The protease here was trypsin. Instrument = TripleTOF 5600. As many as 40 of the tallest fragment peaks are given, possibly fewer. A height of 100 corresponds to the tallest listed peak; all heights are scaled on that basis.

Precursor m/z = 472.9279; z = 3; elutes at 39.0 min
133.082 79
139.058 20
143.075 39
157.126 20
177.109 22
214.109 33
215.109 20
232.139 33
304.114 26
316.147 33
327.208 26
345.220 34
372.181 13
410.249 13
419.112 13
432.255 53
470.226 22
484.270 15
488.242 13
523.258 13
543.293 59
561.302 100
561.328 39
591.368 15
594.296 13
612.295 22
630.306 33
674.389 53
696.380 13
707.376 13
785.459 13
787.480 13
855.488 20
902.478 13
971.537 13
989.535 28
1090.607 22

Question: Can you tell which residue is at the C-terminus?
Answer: The residue is arginine (R).

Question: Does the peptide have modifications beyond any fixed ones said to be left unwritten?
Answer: None.

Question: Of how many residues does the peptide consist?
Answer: The peptide is 14 residues long.

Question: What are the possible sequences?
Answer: {"AAAITSDLLESLGR": 0.99}

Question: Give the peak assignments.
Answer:
561.302	y5
543.293	y5-H2O
432.255	y4
674.389	y6
345.220	y3
232.139	y2
630.306	b7
989.535	y9
304.114	TSD internal
327.208	b4
612.295	b7-H2O
787.480	y7
902.478	y8

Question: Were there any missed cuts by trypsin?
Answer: Zero missed sites.